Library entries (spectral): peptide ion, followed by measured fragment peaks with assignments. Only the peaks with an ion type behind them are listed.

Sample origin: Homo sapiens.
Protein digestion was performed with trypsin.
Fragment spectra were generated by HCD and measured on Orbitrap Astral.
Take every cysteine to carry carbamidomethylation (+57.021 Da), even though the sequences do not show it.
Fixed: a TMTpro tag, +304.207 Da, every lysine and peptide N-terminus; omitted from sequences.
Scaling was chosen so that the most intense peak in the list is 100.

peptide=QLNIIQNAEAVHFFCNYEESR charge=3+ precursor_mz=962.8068
110.071 86 Imm-H / 120.080 10 Imm-F / 175.118 23 y1 / 201.086 9 int(AE) /
228.135 25 int(LN) / 242.149 13 int(IQ) / 243.109 11 int(QN) / 262.152 40 y2 /
285.133 14 int(HF) / 305.213 11 whole tag / 314.144 12 int(QNA) / 356.192 26 int(IQN) /
432.203 9 int(HFF) / 433.271 35 b1 / 520.234 10 y4 / 546.356 54 b2 /
660.400 94 b3 / 694.784 24 y10^2 / 745.487 25 a4 / 773.486 100 b4 /
780.312 13 y6-NH3 / 797.342 10 y6 / 886.566 61 b5 / 957.143 12 precursor-NH3^3 /
957.370 35 y7 / 1014.627 14 b6 / 1104.446 49 y8 / 1162.520 11 y19-NH3^2 /
1251.514 61 y9 / 1311.715 11 b9-NH3 / 1370.562 9 y10-H2O / 1388.561 60 y10 /
1487.636 9 y11 / 1558.669 15 y12
Probability correct: 99%